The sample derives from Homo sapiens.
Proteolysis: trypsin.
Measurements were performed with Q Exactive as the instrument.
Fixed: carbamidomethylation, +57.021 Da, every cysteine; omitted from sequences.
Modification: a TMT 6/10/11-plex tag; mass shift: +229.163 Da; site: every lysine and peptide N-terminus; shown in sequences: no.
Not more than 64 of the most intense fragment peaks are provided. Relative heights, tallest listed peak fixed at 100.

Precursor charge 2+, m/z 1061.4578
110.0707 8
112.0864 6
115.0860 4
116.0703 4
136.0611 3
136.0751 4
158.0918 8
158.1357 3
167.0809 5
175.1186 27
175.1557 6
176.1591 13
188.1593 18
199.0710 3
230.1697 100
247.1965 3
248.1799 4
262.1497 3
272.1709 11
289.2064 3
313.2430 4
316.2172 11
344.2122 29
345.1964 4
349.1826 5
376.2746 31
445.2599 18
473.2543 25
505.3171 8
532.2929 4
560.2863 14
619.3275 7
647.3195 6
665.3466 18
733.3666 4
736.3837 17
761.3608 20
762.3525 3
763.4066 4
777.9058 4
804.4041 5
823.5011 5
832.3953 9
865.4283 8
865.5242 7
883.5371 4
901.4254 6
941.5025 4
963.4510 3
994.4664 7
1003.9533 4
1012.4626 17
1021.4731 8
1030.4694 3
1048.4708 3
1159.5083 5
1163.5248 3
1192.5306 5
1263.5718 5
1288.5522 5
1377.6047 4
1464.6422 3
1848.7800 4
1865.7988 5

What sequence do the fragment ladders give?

Taking the precursor at m/z 1061.4578 with its charge of 2+, we get a neutral mass of 2120.901 Da.

From a start of water plus a proton (19.018), the y ions read from the C-terminal end:
y1 376.2746: +357.2568 = K(+229.16)
y2 505.3171: +129.0425 = E
y3 665.3466: +160.0295 = C(+57.02)
y4 736.3837: +71.0371 = A
y5 865.4283: +129.0446 = E
y6 994.4664: +129.0381 = E
MH+ - last y ion: 1127.44 = a stretch that the mass alone does not identify

The b ions, taken from the N-terminus, build up from a proton (1.007):
b1 344.2122: +343.2049 = N with the terminal +229.16
b2 473.2543: +129.0421 = E
b3 560.2863: +87.0320 = S
b4 647.3195: +87.0332 = S
b5 761.3608: +114.0413 = N
b6 832.3953: +71.0345 = A

Across the two ladders, b 832.3953 to the complement of y 994.4664: 296.05 = a stretch that the mass alone does not identify

Reading, N- to C-terminus: NESSNA(296.05 Da)EEACEK (unresolved stretches are given as masses).

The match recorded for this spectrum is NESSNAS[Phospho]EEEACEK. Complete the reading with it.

Gap 296.05 -> S[Phospho]E (296.041)
The whole peptide comes to 2120.898 Da, against 2120.901 measured.

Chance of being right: 99%
Peak assignments: {"230.1697": "intact tag", "316.2172": "a1", "344.2122": "b1", "376.2746": "y1", "445.2599": "a2", "473.2543": "b2", "505.3171": "y2", "532.2929": "a3", "560.2863": "b3", "619.3275": "a4", "647.3195": "b4", "665.3466": "y3", "733.3666": "a5", "736.3837": "y4", "761.3608": "b5", "804.4041": "a6", "832.3953": "b6", "865.4283": "y5", "901.4254": "b7-H3PO4", "994.4664": "y6", "1012.4626": "p-H3PO4²⁺", "1030.4694": "b8-H3PO4", "1159.5083": "b9-H3PO4", "1192.5306": "y8-H3PO4", "1263.5718": "y9-H3PO4", "1288.5522": "b10-H3PO4", "1377.6047": "y10-H3PO4", "1464.6422": "y11-H3PO4"}